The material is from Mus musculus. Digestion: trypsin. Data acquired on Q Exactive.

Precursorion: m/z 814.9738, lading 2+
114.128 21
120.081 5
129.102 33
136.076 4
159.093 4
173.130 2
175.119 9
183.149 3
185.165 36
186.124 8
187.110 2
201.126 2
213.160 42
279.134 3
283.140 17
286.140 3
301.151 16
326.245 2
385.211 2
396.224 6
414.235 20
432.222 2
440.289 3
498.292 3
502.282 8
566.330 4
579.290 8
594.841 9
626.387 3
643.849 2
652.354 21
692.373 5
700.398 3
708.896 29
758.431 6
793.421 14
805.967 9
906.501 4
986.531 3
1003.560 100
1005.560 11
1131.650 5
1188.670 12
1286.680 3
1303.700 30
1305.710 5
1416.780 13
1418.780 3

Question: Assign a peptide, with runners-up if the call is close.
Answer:
- LVIN(+0.98)GKPITIFQER | 99%

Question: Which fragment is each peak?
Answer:
* 175.119 = y1 +R
* 432.222 = y3 +QE
* 579.290 = y4 +F
* 692.373 = y5 +I
* 793.421 = y6 +T
* 906.501 = y7 +I
* 1003.560 = y8 +P
* 502.282 = y8++
* 1131.650 = y9 +K
* 566.330 = y9++
* 1188.670 = y10 +G
* 594.841 = y10++
* 1303.700 = y11 +N(+0.98)
* 652.354 = y11++
* 1416.780 = y12 +I
* 708.896 = y12++
* 758.431 = y13++ +V
* 213.160 = b2 +LV
* 326.245 = b3 +I
* 498.292 = b5 +N(+0.98)G
* 626.387 = b6 +K
* 986.531 = y8-NH3
* 1286.680 = y11-NH3
* 185.165 = a2
* 805.967 = prec-H2O++
* 186.124 = internal GK
* 286.140 = internal IN(+0.98)G
* 301.151 = internal N(+0.98)GK
* 385.211 = internal VIN(+0.98)G
* 414.235 = internal IN(+0.98)GK
* 440.289 = internal KPIT
* 700.398 = internal PITIFQ
* 120.081 = imm F